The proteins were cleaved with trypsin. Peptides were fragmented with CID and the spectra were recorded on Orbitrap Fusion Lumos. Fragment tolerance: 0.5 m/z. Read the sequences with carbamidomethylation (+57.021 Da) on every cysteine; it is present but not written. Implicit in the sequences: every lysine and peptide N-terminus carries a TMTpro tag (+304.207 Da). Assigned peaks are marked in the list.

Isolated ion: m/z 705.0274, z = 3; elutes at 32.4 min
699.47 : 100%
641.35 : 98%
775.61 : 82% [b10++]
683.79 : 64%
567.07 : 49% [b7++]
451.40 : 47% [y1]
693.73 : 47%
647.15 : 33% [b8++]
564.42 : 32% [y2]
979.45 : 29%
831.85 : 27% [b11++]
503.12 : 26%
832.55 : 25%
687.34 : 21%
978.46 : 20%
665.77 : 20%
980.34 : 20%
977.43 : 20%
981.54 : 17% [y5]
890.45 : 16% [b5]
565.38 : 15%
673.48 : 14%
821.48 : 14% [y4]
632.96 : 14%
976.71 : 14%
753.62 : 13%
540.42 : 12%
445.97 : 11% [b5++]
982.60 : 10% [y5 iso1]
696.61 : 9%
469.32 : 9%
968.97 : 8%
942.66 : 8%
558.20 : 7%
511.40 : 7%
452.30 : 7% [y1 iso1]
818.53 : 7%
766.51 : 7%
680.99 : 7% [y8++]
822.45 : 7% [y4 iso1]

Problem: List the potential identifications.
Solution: METSHNQCQELK (0.99)

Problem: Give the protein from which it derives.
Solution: CAP-Gly domain-containing linker protein 1 (CLIP1, P30622), residues 1015 to 1026.

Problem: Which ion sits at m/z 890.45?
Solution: m/z 890.45 is labelled b5, which refers to the first 5 residues (METSH), charge 1+.

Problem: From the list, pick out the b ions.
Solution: b5, b7, b8, b10 and b11.

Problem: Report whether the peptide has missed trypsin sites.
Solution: The peptide contains none.